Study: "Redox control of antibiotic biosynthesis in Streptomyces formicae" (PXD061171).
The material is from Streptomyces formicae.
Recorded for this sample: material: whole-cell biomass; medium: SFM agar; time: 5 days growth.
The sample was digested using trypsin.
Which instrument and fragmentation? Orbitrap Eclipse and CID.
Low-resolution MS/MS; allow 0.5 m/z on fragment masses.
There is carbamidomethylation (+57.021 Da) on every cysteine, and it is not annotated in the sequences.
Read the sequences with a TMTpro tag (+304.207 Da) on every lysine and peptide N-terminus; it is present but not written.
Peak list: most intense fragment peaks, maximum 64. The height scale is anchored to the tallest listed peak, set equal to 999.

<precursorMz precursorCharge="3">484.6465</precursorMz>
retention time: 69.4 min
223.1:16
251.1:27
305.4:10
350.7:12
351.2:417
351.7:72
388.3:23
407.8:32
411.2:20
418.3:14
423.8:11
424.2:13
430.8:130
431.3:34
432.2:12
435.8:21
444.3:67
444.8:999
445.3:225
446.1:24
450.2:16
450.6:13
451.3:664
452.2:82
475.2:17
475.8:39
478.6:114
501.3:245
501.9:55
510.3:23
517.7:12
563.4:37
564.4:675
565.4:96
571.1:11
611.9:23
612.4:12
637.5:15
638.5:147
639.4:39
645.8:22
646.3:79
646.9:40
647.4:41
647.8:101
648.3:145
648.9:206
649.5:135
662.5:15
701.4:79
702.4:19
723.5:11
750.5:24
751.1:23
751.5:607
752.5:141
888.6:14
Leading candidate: IGYLHLK (prob. 65%); else LGYLHIK (prob. 30%)
Measured neutral mass: 1450.918 Da
Peak annotations, assuming the first: {"y3^2": 351.2, "y4^2": 407.8, "b5-H2O^2": 435.8, "b5^2": 444.8, "y1": 451.3, "y1 M+1": 452.2, "prec-H2O^3": 478.6, "b6^2": 501.3, "y2": 564.4, "y2 M+1": 565.4, "b3": 638.5, "b3 M+1": 639.4, "y3": 701.4, "y3 M+1": 702.4, "b4": 751.5, "b4 M+1": 752.5, "b5": 888.6}